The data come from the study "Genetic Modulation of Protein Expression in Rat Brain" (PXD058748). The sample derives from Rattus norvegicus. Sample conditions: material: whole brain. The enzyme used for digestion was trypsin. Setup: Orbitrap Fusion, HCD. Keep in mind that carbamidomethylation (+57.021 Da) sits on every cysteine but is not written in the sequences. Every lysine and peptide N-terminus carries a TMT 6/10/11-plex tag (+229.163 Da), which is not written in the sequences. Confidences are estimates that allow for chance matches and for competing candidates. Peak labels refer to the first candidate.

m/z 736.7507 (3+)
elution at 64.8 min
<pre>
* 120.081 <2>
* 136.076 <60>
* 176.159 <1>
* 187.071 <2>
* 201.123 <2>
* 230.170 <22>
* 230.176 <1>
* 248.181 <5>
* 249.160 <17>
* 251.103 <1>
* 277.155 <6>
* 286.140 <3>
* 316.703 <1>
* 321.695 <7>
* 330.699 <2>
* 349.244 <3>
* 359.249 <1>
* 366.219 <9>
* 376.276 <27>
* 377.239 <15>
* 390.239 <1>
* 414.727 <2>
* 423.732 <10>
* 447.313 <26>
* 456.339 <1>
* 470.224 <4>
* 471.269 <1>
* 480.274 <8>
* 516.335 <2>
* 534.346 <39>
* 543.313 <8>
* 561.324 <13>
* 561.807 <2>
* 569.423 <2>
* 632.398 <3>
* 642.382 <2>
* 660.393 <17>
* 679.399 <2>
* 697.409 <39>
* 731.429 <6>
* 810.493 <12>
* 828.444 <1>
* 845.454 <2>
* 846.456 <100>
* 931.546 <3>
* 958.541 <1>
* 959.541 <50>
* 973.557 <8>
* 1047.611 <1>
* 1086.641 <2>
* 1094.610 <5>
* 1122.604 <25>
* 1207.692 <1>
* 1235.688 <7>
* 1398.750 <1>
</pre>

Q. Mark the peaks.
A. 376.28: y1 +K, 447.31: y2 +A, 534.35: y3 +S, 697.41: y4 +Y, 810.49: y5 +L, 973.56: y6 +Y, 1086.64: y7 +L, 377.24: b1 +F, 561.32: b3 +PS, 660.39: b4 +V, 731.43: b5 +A, 846.46: b6 +D, 959.54: b7 +L, 1122.60: b8 +Y, 1235.69: b9 +L, 1398.75: b10 +Y, 359.25: y1-NH3, 516.34: y3-H2O, 679.40: y4-H2O, 543.31: b3-H2O, 642.38: b4-H2O, 828.44: b6-H2O, 349.24: a1, 632.40: a4, 931.55: a7, 1094.61: a8, 1207.69: a9, 187.07: internal AD, 249.16: internal LY-CO, 251.10: internal YS, 277.16: internal LY, 286.14: internal VAD, 390.24: internal LYL, 470.22: internal PSVAD, 120.08: immonium F, 136.08: immonium Y, 230.17: cleaved tag

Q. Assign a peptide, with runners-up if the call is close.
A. FPSVADLYLYLYSAK
Posterior probability: 99%

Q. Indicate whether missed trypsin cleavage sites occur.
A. It has none.

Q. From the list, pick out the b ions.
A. b1, b3, b4, b5, b6, b7, b8, b9 and b10.

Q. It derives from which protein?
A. Glycine--tRNA ligase (Gars1, Q5I0G4), residues 354 to 368.

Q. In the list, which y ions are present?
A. y1, y2, y3, y4, y5, y6 and y7.